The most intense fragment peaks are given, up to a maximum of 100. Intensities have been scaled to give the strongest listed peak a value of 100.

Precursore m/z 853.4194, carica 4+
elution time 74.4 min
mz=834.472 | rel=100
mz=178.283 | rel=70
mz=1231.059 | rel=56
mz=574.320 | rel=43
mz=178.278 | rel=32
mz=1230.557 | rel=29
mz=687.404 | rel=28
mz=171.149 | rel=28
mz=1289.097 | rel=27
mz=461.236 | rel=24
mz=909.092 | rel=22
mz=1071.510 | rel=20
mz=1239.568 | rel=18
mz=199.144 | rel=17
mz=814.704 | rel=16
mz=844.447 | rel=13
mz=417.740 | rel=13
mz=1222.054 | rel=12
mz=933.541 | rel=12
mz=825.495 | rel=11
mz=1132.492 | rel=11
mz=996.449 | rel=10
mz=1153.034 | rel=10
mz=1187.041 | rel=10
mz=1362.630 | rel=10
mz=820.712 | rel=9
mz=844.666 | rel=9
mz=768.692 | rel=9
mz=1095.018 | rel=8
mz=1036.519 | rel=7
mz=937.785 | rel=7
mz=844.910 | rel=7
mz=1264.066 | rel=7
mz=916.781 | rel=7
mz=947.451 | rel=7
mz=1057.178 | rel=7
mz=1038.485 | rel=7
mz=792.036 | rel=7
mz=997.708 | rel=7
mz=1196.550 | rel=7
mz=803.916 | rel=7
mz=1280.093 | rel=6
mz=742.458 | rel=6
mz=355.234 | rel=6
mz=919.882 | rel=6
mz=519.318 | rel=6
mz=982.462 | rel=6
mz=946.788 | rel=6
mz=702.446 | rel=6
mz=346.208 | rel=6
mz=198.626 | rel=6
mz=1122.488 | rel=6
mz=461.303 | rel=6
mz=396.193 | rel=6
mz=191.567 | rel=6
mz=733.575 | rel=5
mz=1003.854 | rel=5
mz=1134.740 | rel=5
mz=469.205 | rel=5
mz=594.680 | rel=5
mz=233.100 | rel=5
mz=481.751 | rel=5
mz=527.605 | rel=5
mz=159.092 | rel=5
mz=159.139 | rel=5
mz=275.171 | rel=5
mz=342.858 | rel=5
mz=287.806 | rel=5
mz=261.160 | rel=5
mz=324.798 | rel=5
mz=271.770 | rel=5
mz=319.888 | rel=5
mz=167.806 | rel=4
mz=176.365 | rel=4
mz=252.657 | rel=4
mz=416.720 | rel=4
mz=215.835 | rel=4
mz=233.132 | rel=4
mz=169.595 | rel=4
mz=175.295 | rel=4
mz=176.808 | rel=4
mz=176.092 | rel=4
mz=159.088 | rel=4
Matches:
1. VVVGLGWDTNKYDGGHDFDLDSSVFLLDAAGK	very likely, 90%
Mods: none
Calculated mass: 3409.6467 Da
Precursor error: +0.5 ppm
Explained intensity: 50%
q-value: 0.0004
Source protein: General stress protein 16U (yceD, P80875)
Residues: 23-54
Neutral mass: 3409.648 Da
Fragment matches: [(275.17, "y3"), (346.21, "y4"), (461.24, "y5"), (574.32, "y6"), (687.40, "y7"), (834.47, "y8"), (417.74, "y8++"), (933.54, "y9"), (1071.51, "y30+++"), (199.14, "b2"), (355.23, "b4"), (1038.49, "b19++"), (1095.02, "b20++"), (768.69, "b21+++"), (1239.57, "b23++"), (1289.10, "b24++"), (1362.63, "b25++"), (1187.04, "b22-H2O++"), (1230.56, "b23-H2O++"), (1231.06, "b23-NH3++"), (1280.09, "b24-H2O++"), (171.15, "a2"), (261.16, "internal-FL"), (159.09, "immonium W")]

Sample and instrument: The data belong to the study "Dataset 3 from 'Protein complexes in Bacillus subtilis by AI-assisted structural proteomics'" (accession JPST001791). Organism: Bacillus subtilis subsp. subtilis str. 168. Conditions of this sample: strain: 168; material: cells, soluble proteome; treatment: in-cell crosslinking with DSSO; extract: crosslinked peptides enriched by cation exchange and size exclusion chromatography. The protein sample was treated with trypsin for digestion. Instrument = Orbitrap Fusion Lumos.